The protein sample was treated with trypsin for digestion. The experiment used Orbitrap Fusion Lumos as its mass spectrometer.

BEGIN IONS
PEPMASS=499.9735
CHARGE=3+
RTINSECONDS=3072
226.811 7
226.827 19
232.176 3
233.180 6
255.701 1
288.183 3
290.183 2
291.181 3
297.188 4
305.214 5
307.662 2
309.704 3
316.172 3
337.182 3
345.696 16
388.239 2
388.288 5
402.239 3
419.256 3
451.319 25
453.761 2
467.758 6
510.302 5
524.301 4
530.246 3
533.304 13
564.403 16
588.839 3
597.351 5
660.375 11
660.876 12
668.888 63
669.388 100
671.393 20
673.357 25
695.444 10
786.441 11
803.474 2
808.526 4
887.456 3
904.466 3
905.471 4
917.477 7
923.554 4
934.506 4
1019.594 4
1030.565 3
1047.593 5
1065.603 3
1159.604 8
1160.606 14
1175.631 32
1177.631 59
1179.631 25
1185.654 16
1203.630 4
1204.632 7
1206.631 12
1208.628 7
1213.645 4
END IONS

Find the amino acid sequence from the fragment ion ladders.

The precursor at m/z 499.9735, charge 3+, has a neutral mass of 1496.899 Da.

y ions, from the C-terminus, starting at water plus a proton (19.018):
y1 451.319: +432.301 = K(+304.21)
y2 564.403: +113.084 = L/I
y3 695.444: +131.041 = M
y4 808.526: +113.082 = L/I
y5 923.554: +115.028 = D
Difference between MH+ and the last y ion: 574.35 = a gap that could be N + R, after taking off the terminal +304.21

The b-ion series, read from the N-terminus, with a start of 1.007 (one proton):
b1 419.256: +418.249 = N with the terminal +304.21
b(n) 803.474: +384.218 = a gap (residues unknown)
b(n) 934.506: +131.032 = M
b(n) 1047.593: +113.087 = L/I
Mass difference, last b ion to MH+ minus H2O: 432.30 = K(+304.21)

The complement of y 923.554 lies 156.10 from b 419.256: R

Answer: the peptide is [TMTpro]-NRDIMLK[TMTpro], with calculated mass 1496.899 Da. The mass differences alone cannot distinguish L from I.

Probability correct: 0.99
Peak assignments: 451.32 is y1+, 673.36 is b3-NH3+, 564.40 is y2+, 345.70 is b3++, 786.44 is b4-NH3+, 695.44 is y3+, 917.48 is b5-NH3+, 467.76 is b5++, 305.21 is whole tag, 1047.59 is b6+, 808.53 is y4+, 524.30 is b6++, 1019.59 is a6+, 934.51 is b5+, 923.55 is y5+, 1030.57 is b6-NH3+, 337.18 is b3-NH3++, 419.26 is b1+, 288.18 is b2++, 402.24 is b4++, 803.47 is b4+